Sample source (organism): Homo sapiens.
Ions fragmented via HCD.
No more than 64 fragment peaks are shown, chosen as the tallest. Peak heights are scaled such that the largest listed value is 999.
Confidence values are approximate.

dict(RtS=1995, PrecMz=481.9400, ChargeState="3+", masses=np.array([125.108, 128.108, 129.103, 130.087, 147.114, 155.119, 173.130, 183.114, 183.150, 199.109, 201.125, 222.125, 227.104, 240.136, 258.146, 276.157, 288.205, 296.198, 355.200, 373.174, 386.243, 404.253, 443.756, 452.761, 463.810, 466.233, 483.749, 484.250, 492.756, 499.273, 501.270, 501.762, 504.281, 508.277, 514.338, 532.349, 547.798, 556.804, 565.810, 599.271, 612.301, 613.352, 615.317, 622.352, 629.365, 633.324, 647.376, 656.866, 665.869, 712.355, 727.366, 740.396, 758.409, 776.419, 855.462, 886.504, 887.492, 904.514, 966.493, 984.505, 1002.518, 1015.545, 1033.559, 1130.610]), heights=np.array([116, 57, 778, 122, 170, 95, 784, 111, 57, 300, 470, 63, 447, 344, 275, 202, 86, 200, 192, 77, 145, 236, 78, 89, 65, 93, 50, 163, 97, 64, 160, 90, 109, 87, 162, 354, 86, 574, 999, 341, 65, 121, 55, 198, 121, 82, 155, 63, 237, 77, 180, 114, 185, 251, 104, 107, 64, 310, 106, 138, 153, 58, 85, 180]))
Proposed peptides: {"LSLPEKEDKKEK": "90%"}
Molecular formula: C63H110N16O22; Monoisotopic mass: 1442.7981 Da; Precursor mass error: +0.1 ppm; Explained intensity: 79%; Protein: Cell division cycle and apoptosis regulator protein 1 (CCAR1, Q8IX12); Residues: 791-802; Order not shown by the fragments: none
Annotated peaks: 147.114 = y1 | 276.157 = y2 | 404.253 = y3 | 532.349 = y4 | 647.376 = y5 | 776.419 = y6 | 904.514 = y7 | 452.761 = y7^2 | 1033.559 = y8 | 1130.610 = y9 | 565.810 = y9^2 | 622.352 = y10^2 | 665.869 = y11^2 | 201.125 = b2 | 129.103 = y1-H2O | 130.087 = y1-NH3 | 258.146 = y2-H2O | 386.243 = y3-H2O | 514.338 = y4-H2O | 629.365 = y5-H2O | 758.409 = y6-H2O | 886.504 = y7-H2O | 887.492 = y7-NH3 | 443.756 = y7-H2O^2 | 1015.545 = y8-H2O | 508.277 = y8-H2O^2 | 556.804 = y9-H2O^2 | 613.352 = y10-H2O^2 | 656.866 = y11-H2O^2 | 183.114 = b2-H2O | 296.198 = b3-H2O | 173.130 = a2 | 199.109 = int(PE-CO) | 227.104 = int(PE) | 355.200 = int(PEK) | 373.174 = int(KED) | 501.270 = int(KEDK) | 599.271 = int(PEKED) | 727.366 = int(PEKEDK)